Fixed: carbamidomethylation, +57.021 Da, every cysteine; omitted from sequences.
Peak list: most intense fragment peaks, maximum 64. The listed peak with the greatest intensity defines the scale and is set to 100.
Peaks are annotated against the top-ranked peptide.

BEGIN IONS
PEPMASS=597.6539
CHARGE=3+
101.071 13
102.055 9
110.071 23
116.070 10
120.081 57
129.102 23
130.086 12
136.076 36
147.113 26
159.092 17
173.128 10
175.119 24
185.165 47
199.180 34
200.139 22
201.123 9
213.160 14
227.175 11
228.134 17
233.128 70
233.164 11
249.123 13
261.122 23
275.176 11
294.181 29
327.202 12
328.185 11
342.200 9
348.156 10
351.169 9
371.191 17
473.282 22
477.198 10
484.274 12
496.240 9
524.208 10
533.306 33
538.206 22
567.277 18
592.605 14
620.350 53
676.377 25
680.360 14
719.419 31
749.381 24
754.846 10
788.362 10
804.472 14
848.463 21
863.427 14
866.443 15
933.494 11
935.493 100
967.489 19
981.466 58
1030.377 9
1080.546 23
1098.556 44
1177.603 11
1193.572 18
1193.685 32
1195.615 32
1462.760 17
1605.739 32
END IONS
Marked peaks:
120.08,Imm-F
294.18,y2
147.11,y1
749.38,y6
129.10,y1-H2O
200.14,a2
228.13,b2
863.43,y7
101.07,Imm-Q
130.09,y1-NH3
327.20,b3
102.06,Imm-E
Best match: NLVVFNLQNPQTEFK (0.99)
Modifications: none | Explained intensity: 18% | Order not fixed by the main ion series: N1-L2, V4-Q8, P10-E13

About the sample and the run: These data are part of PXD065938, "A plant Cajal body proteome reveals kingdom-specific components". The biological source of the sample is Nicotiana benthamiana. Sample conditions: material: leaf nuclear fractions and isolated Cajal bodies; extract: fluorescence-activated sorted nuclei and particles, crosslink reversed; method: label-free, Orbitrap Exploris 480, top20 HCD; pooled peak list. Protease: trypsin. Peaks come from MaxQuant's processed lists, in which most multiply charged fragments are given as 1+.